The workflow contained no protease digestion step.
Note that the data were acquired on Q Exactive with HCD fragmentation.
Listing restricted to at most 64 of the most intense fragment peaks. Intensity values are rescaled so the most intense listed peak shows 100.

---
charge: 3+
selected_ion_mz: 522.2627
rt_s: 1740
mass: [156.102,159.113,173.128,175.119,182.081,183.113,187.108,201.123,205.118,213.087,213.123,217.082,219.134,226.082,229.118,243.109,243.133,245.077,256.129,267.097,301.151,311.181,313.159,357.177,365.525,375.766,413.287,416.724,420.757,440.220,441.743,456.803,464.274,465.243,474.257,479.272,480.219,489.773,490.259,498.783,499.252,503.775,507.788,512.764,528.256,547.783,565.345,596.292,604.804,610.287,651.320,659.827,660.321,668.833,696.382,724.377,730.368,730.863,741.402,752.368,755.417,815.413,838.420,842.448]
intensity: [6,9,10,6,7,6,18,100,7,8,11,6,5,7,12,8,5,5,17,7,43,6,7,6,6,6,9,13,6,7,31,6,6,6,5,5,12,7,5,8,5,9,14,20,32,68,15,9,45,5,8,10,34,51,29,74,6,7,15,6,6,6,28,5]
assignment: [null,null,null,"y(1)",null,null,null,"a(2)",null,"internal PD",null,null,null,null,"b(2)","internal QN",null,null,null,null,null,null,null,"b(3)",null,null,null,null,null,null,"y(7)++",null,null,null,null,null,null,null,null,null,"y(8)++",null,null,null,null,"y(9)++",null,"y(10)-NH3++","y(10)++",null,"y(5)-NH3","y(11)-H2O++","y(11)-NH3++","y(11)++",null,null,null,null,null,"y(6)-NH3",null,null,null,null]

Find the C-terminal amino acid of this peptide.
R, that is, arginine.

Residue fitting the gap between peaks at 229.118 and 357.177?
The gap comes to 128.059. The residue that fits is glutamine (Q), residue mass 128.059.

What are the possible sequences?
DIQNPDITSSRYR
Match confidence: 0.99

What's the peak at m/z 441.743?
The peak at m/z 441.743 is assigned to y(7)++, which represents the last 7 residues (ITSSRYR), charge 2+.